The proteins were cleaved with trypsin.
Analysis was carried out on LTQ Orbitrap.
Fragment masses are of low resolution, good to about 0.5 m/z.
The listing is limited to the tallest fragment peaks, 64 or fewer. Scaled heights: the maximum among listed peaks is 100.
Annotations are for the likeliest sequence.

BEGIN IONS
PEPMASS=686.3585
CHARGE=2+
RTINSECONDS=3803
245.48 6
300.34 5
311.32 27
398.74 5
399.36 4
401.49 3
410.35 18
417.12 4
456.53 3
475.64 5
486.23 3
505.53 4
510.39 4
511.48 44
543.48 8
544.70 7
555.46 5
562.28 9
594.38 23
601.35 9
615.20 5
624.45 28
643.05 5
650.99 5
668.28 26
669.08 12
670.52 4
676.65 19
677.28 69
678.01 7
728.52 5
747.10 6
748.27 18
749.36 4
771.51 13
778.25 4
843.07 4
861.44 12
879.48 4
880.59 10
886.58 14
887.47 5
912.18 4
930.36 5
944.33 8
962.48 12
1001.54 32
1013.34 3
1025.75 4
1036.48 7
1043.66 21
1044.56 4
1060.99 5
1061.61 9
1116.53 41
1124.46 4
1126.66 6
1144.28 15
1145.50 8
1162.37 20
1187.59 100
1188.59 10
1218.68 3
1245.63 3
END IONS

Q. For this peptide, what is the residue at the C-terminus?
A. Lysine (K)

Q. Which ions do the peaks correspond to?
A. y3 = 311.32, y4 = 410.35, y5 = 511.48, y6 = 624.45, y7 = 771.51, y8 = 886.58, y9 = 1001.54, y10 = 1116.53, y11 = 1187.59, y11²⁺ = 594.38, y12²⁺ = 650.99, b5 = 486.23, b6 = 601.35, b7 = 748.27, b8 = 861.44, b9 = 962.48, b10 = 1061.61, b10-H2O = 1043.66, p-H2O²⁺ = 677.28, b7+i = 749.36, y8+i = 887.47, b10-H2O+i = 1044.56, y11+i = 1188.59

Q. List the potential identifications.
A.
#1 ALADDDFLTVTGK(+6.02) [99%]

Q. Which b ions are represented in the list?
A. b5, b6, b7, b8, b9 and b10.